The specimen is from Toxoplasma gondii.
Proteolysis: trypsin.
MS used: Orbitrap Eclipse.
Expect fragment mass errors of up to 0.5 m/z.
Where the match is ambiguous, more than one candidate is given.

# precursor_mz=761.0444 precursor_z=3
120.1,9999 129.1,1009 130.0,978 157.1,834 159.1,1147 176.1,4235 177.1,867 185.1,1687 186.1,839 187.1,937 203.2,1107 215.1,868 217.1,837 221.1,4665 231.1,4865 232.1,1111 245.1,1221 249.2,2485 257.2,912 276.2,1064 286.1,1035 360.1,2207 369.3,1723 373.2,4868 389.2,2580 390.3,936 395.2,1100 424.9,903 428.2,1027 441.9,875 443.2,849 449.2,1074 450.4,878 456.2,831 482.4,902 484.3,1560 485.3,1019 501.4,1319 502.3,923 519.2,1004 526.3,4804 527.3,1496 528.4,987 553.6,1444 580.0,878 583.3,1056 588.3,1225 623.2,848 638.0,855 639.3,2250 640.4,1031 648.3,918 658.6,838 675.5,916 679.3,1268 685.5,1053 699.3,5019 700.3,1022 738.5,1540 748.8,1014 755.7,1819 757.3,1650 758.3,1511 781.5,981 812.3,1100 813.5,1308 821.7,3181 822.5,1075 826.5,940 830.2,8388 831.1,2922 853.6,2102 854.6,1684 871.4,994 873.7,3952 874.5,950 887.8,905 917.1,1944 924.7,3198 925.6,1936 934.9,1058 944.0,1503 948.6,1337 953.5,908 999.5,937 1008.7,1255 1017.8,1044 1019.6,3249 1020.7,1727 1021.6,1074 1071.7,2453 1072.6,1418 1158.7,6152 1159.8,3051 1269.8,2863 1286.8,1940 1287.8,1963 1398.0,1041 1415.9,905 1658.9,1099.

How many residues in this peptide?
It has 20 residues.

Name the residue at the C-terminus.
Lysine, symbol K.

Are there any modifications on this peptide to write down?
No modification to report.

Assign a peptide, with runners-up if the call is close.
FTEASSPFQQSFADVIHLEK, probability 0.99

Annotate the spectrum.
y(2)+ +EK (276.2), y(3)+ +L (389.2), y(4)+ +H (526.3), y(5)+ +I (639.3), y(6)+ +V (738.5), y(7)+ +D (853.6), y(8)+ +A (924.7), y(9)+ +F (1071.7), y(10)+ +S (1158.7), y(10)++ (580.0), y(11)+ +Q (1286.8), y(13)++ +FQ (781.5), y(14)+ +P (1658.9), y(14)++ (830.2), y(15)++ +S (873.7), y(16)++ +S (917.1), b(2)+ +FT (249.2), b(4)+ +EA (449.2), b(12)++ (679.3), y(11)-NH3+ (1269.8), b(2)-H2O+ (231.1), a(2)+ (221.1), b(15)++ or y(14)-NH3++ (821.7), imm(F) (120.1), y(3)+ isotope (390.3), y(4)+ isotope (527.3), y(5)+ isotope (640.4), y(8)+ isotope (925.6), y(9)+ isotope (1072.6), y(10)+ isotope (1159.8), y(11)+ isotope (1287.8)